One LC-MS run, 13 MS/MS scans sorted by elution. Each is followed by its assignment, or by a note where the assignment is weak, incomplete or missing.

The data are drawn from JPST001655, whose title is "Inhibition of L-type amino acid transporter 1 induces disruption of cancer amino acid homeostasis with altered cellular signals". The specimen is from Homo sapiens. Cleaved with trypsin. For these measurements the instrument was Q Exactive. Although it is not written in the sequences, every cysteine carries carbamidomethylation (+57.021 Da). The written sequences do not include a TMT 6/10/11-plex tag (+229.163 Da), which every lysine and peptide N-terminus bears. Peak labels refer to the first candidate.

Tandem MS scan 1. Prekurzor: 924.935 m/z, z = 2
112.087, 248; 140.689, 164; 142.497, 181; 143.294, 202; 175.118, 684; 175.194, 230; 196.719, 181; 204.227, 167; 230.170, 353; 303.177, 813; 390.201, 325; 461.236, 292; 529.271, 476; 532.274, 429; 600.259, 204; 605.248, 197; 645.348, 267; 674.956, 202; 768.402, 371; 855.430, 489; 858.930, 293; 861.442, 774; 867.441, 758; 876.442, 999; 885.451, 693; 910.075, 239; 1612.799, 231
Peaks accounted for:
175.12,y1
303.18,y2
529.27,y4
390.20,b1
461.24,b2
532.27,b3
768.40,b5-NH3
112.09,imm R-NH3
230.17,tag ion
Suggested sequence: CAAPRPPSSS[+79.9663]PEQR
Reliability: 0.75
Lower-ranked matches: CAAPRPPS[+79.9663]SSPEQR (prob. 0.10); CAAPRPPSS[+79.9663]SPEQR (prob. 0.05)
Measured neutral mass: 1847.855 Da

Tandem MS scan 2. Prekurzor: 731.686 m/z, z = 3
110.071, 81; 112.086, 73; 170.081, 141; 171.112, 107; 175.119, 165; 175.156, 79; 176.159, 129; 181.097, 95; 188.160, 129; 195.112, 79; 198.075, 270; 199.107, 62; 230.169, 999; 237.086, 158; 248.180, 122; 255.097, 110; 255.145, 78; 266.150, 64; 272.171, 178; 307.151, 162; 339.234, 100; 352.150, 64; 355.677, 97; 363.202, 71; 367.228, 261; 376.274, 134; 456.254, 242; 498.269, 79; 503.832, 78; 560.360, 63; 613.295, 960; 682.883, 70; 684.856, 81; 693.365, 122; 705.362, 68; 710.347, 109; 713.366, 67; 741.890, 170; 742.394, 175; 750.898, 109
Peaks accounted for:
175.12,y1
272.17,y2
456.25,y4
367.23,b1
498.27,b2
613.30,b3
307.15,b3^2+
710.35,b4
355.68,b4^2+
255.15,y2-NH3
693.37,y13-H3PO4^2+
741.89,y14-H3PO4^2+
339.23,a1
195.11,int(PP)
266.15,int(PPA)
363.20,int(PPPA)
110.07,imm H
112.09,imm R-NH3
230.17,tag ion
742.39,y14-H3PO4^2+ 13C
Suggested sequence: HMDPPPAPVQDRS[+79.9663]PSPR
Reliability: 0.85
Lower-ranked matches: HMDPPPAPVQDRSPS[+79.9663]PR (prob. 0.05)
Formula: C88[13C]4H147N27[15N]O30PS
Theoretical neutral mass: 2192.0401 Da
Cleavages seen: 7 of 16
Measured neutral mass: 2192.036 Da
Residues whose order the peaks leave open: P5-S13, P14-S15

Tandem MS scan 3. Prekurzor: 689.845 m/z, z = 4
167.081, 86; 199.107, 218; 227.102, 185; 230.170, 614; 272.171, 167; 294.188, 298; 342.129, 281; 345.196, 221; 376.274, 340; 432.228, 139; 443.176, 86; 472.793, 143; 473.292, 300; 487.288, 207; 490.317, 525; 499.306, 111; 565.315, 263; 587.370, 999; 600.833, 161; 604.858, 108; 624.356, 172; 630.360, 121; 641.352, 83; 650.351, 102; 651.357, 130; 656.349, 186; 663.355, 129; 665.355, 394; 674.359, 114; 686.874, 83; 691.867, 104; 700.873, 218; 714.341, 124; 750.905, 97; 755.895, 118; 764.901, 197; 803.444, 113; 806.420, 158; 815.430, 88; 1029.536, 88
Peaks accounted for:
376.27,y1
490.32,y2
587.37,y3
294.19,y3^2+
803.44,y5
1029.54,y7
345.20,b1
432.23,b2
487.29,b5^2+
714.34,b9^2+
473.29,y2-NH3
565.32,b7-H3PO4^2+
600.83,b8-H3PO4^2+
700.87,b10-H3PO4^2+
764.90,b11-H3PO4^2+
815.43,b12-H3PO4^2+
199.11,int(TP)
227.10,int(PE)
342.13,int(PED)
443.18,int(TPED)
230.17,tag ion
Suggested sequence: DSPSKSS[+79.9663]AEAQTPEDTPNK
Reliability: 0.60
Lower-ranked matches: DSPSKS[+79.9663]SAEAQTPEDTPNK (prob. 0.35)
Measured neutral mass: 2755.351 Da

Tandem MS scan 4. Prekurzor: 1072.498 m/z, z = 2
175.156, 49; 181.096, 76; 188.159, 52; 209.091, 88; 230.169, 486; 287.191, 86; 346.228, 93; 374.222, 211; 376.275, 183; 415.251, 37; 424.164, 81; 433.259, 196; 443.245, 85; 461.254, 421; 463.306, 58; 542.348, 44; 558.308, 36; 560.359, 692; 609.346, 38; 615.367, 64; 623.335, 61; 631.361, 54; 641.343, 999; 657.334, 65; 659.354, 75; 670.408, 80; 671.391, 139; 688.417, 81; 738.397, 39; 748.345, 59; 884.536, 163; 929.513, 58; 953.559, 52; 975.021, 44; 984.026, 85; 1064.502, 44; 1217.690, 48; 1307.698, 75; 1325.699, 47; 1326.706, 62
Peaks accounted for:
376.28,y1
463.31,y2
560.36,y3
688.42,y4
884.54,y6
287.19,b1
374.22,b2
461.25,b3
558.31,b4
542.35,y3-H2O
670.41,y4-H2O
671.39,y4-NH3
953.56,y7-H3PO4
1307.70,y10-H3PO4
443.25,b3-H2O
641.34,b5-H3PO4
738.40,b6-H3PO4
346.23,a2
433.26,a3
230.17,tag ion
Suggested sequence: GSSPT[+79.9663]PPCS[+79.9663]PVQPSK
Reliability: 0.99
Lower-ranked matches: none
Formula: C80[13C]8H146N20[15N]2O33P2S
Theoretical neutral mass: 2142.9828 Da
Cleavages seen: 9 of 14
Measured neutral mass: 2142.981 Da
Residues whose order the peaks leave open: T5-S9, P10-V11

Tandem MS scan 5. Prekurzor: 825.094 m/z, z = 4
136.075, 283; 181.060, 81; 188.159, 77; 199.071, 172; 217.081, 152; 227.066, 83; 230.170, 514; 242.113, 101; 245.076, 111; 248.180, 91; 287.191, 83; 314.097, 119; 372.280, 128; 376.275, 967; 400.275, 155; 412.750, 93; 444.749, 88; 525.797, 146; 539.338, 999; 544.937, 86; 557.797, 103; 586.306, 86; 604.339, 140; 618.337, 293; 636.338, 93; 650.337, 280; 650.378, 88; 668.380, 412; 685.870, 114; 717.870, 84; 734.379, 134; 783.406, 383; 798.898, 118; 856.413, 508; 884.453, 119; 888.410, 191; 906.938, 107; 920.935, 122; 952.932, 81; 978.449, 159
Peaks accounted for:
376.28,y1
539.34,y2
668.38,y3
783.41,y4
884.45,y5
287.19,b1
400.28,b2
444.75,b7^2+
557.80,b9^2+
586.31,b10^2+
650.34,b11^2+
888.41,b15-H3PO4^2+
952.93,b16-H3PO4^2+
372.28,a2
199.07,int(DT-H2O)
217.08,int(DT)
227.07,int(ED-H2O)
245.08,int(ED)
136.08,imm Y
230.17,tag ion
Suggested sequence: GLM[+15.9949]AGGRPEGQYS[+79.9663]EDEDT[+79.9663]DTDEYK
Reliability: 0.95
Lower-ranked matches: none
Formula: C125[13C]8H205N31[15N]2O58P2S
Theoretical neutral mass: 3296.3511 Da
Cleavages seen: 11 of 23
Measured neutral mass: 3296.347 Da
Residues whose order the peaks leave open: M3-R7, P8-E9, Y12-D19

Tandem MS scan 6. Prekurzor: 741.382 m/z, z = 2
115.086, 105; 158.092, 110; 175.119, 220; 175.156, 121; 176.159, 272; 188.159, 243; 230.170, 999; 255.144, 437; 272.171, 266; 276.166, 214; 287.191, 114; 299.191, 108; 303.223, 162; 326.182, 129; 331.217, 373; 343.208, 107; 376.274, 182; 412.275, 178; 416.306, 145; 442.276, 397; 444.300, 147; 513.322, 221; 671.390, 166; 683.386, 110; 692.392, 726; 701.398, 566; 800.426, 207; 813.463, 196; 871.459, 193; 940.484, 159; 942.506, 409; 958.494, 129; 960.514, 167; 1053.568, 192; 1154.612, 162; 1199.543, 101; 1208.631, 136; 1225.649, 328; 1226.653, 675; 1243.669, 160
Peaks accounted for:
175.12,y1
272.17,y2
343.21,y3
442.28,y4
800.43,y8
871.46,y9
331.22,b1
444.30,b2
158.09,y1-NH3
255.14,y2-NH3
326.18,y3-NH3
940.48,y10-H3PO4
1053.57,y11-H3PO4
513.32,b3-H3PO4
671.39,b5-H3PO4
813.46,b7-H3PO4
942.51,b8-H3PO4
303.22,a1
416.31,a2
692.39,parent-H3PO4^2+
230.17,tag ion
Suggested sequence: TLS[+79.9663]ASAAEVAPR
Reliability: 0.99
Lower-ranked matches: none
Formula: C57[13C]4H106N16[15N]O23P
Theoretical neutral mass: 1480.7490 Da
Cleavages seen: 8 of 11
Measured neutral mass: 1480.749 Da
Residues whose order the peaks leave open: S5-E8

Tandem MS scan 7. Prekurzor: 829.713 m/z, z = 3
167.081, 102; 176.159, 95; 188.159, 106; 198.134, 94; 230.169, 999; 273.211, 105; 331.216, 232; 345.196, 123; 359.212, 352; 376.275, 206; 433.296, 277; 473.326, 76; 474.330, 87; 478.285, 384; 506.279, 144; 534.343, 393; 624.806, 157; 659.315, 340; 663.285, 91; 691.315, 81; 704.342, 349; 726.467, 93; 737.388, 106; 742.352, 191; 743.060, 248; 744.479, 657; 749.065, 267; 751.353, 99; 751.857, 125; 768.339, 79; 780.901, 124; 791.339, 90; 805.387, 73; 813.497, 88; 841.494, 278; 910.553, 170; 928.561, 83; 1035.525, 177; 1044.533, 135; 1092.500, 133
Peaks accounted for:
376.28,y1
433.30,y2
534.34,y3
744.48,y5
359.21,b1
506.28,b2
768.34,b4
726.47,y5-H2O
813.50,y6-H3PO4
910.55,y7-H3PO4
704.34,b4-CH4SO
805.39,b5-CH4SO
1092.50,b8-CH4SO
691.32,b10-H3PO4^2+
331.22,a1
478.29,a2
230.17,tag ion
Suggested sequence: EFM[+15.9949]DTTGERS[+79.9663]PS[+79.9663]PLTGK
Reliability: 0.50
Lower-ranked matches: EFM[+15.9949]DT[+79.9663]TGERSPS[+79.9663]PLTGK (prob. 0.25); EFM[+15.9949]DTT[+79.9663]GERSPS[+79.9663]PLTGK (prob. 0.15); EFM[+15.9949]DT[+79.9663]TGERS[+79.9663]PSPLTGK (prob. 0.05)
Measured neutral mass: 2486.117 Da

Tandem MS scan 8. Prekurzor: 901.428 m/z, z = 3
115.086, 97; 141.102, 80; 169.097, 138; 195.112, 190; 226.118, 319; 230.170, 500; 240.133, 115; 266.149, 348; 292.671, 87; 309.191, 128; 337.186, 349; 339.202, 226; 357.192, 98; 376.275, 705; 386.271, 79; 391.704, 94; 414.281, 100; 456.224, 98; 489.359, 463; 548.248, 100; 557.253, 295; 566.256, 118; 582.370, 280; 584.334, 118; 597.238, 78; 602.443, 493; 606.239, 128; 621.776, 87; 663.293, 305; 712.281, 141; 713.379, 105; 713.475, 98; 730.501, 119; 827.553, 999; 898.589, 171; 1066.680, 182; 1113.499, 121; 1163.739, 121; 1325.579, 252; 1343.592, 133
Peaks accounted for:
376.28,y1
489.36,y2
602.44,y3
730.50,y4
827.55,y5
414.28,y5^2+
898.59,y6
1066.68,y8
1163.74,y9
582.37,y9^2+
386.27,b1
713.48,y4-NH3
584.33,b3-H3PO4
292.67,b3-H3PO4^2+
713.38,b4-H3PO4
357.19,b4-H3PO4^2+
566.26,b8-H3PO4^2+
606.24,b8-H2O^2+
141.10,int(PA-CO)
169.10,int(PA)
195.11,int(PP)
226.12,int(PQ)
240.13,int(PAA)
266.15,int(PPA)
337.19,int(PPAA)
339.20,int(PQL)
230.17,tag ion
Suggested sequence: RES[+79.9663]ESESDET[+79.9663]PPAAPQLIK
Reliability: 0.40
Lower-ranked matches: RES[+79.9663]ESES[+79.9663]DETPPAAPQLIK (prob. 0.35); RES[+79.9663]ES[+79.9663]ESDETPPAAPQLIK (prob. 0.25)
Measured neutral mass: 2701.262 Da

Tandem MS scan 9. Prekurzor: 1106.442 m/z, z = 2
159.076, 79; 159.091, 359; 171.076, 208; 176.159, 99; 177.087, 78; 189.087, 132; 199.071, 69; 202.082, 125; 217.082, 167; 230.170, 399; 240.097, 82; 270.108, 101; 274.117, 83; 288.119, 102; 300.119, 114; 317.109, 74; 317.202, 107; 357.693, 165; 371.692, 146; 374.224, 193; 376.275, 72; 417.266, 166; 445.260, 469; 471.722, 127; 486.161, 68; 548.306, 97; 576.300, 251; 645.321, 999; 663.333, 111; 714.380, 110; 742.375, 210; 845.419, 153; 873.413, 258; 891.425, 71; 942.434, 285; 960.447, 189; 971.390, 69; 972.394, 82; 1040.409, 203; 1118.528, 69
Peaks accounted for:
177.09,y2
317.20,b1
374.22,b2
445.26,b3
576.30,b4
971.39,b7
159.08,y2-H2O
288.12,y3-H2O
645.32,b5-H3PO4
742.38,b6-H3PO4
873.41,b7-H3PO4
960.45,b8-H3PO4
1040.41,b8-H2O
417.27,a3
548.31,a4
171.08,int(ST-H2O)
189.09,int(ST)
199.07,int(SE-H2O)
202.08,int(NS)
217.08,int(SE)
274.12,int(SW)
317.11,int(NSD)
159.09,imm W
230.17,tag ion
972.39,b7 13C
Suggested sequence: SGAMS[+79.9663]PMSWNSDASTSEAS
Reliability: 0.95
Lower-ranked matches: none
Formula: C83[13C]4H136N22[15N]O38PS2
Theoretical neutral mass: 2210.8700 Da
Cleavages seen: 6 of 18
Measured neutral mass: 2210.869 Da
Residues whose order the peaks leave open: S5-M7, S8-E17, A18-S19

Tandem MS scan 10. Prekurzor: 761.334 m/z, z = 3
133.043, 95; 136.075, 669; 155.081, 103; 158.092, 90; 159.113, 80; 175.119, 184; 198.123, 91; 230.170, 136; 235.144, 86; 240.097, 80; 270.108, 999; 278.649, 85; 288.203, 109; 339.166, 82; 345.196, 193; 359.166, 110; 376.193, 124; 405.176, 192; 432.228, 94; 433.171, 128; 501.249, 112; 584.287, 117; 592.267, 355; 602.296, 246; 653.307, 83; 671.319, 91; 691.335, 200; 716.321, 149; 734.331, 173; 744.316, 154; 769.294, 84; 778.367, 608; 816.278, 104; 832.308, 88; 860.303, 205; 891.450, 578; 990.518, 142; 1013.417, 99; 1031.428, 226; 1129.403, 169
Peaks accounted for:
175.12,y1
376.19,y3
592.27,y5
691.34,y6
778.37,y7
891.45,y8
990.52,y9
345.20,b1
432.23,b2
860.30,b5
1129.40,b8
158.09,y1-NH3
359.17,y3-NH3
501.25,b3-H3PO4
602.30,b4-H3PO4
1031.43,b8-H3PO4
832.31,a5
155.08,int(PG)
270.11,int(PGD)
433.17,int(PGDY)
133.04,imm C(cam)
136.08,imm Y
230.17,tag ion
Suggested sequence: DSS[+79.9663]TCPGDYVLSVSENSR
Reliability: 0.75
Lower-ranked matches: DSST[+79.9663]CPGDYVLSVSENSR (prob. 0.25)
Measured neutral mass: 2280.980 Da

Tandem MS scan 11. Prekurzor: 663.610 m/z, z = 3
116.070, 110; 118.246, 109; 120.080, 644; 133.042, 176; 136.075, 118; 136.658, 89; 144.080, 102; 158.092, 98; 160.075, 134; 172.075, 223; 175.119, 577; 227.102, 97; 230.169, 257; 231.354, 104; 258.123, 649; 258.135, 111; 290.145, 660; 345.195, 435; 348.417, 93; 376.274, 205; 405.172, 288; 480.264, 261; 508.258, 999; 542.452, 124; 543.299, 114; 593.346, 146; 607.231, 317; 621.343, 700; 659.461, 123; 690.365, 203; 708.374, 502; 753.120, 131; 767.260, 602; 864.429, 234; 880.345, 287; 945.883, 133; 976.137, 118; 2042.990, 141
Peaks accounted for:
175.12,y1
290.15,y2
405.17,y3
607.23,y5
767.26,y6
880.35,y7
345.20,b1
508.26,b2
621.34,b3
708.37,b4
158.09,y1-NH3
690.37,b4-H2O
864.43,b6-H3PO4
480.26,a2
593.35,a3
120.08,imm F
133.04,imm C(cam)
136.08,imm Y
230.17,tag ion
Suggested sequence: DYLSSS[+79.9663]FLCSDDDR
Reliability: 0.65
Lower-ranked matches: DYLSS[+79.9663]SFLCSDDDR (prob. 0.30)
Measured neutral mass: 1987.808 Da

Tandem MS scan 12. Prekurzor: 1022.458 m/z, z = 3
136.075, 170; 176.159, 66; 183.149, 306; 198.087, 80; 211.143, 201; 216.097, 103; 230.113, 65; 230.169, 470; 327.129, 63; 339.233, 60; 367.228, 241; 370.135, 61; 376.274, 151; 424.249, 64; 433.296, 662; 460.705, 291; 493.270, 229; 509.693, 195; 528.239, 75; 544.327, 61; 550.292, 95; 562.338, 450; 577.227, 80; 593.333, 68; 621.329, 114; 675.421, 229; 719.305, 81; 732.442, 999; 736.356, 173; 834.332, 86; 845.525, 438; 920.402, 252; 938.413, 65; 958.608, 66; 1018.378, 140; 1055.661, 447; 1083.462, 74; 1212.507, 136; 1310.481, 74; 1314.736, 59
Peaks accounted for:
376.27,y1
433.30,y2
562.34,y3
675.42,y4
732.44,y5
845.53,y6
958.61,y7
1055.66,y8
1314.74,y11
367.23,b1
424.25,b2
719.31,b5
834.33,b6
544.33,y3-H2O
493.27,b3-H3PO4
550.29,b4-H3PO4
621.33,b5-H3PO4
736.36,b6-H3PO4
1018.38,b8-H3PO4
509.69,b8-H3PO4^2+
1310.48,b10-H3PO4
339.23,a1
183.15,int(PL-CO)
198.09,int(NT-H2O)
211.14,int(PL)
216.10,int(NT)
230.11,int(TQ)
136.08,imm Y
230.17,tag ion
Suggested sequence: HGS[+79.9663]GADS[+79.9663]DYENTQSGDPLLGLEGK
Reliability: 0.80
Lower-ranked matches: HGS[+79.9663]GADSDY[+79.9663]ENTQSGDPLLGLEGK (prob. 0.15)
Measured neutral mass: 3064.352 Da

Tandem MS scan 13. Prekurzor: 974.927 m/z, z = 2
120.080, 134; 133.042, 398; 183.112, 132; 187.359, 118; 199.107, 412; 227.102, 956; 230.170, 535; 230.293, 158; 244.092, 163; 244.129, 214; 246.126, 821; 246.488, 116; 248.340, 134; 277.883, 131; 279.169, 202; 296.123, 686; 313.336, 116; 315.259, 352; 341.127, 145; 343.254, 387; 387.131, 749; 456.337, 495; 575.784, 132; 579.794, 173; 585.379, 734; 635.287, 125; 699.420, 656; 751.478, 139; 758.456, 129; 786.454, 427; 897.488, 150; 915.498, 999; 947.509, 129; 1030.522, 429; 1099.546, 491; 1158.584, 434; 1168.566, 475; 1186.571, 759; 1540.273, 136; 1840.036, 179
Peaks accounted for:
279.17,y2
343.25,b1
456.34,b2
585.38,b3
699.42,b4
786.45,b5
915.50,b6
1030.52,b7
897.49,b6-H2O
1099.55,b8-H2O
1186.57,b9-H3PO4
315.26,a1
758.46,a5
199.11,int(PE-CO)
227.10,int(PE)
244.09,int(EN)
387.13,int(PEC)
120.08,imm F
133.04,imm C(cam)
230.17,tag ion
Suggested sequence: ILENSEDSS[+79.9663]PECLF
Reliability: 0.65
Lower-ranked matches: ILENSEDS[+79.9663]SPECLF (prob. 0.30)
Measured neutral mass: 1947.839 Da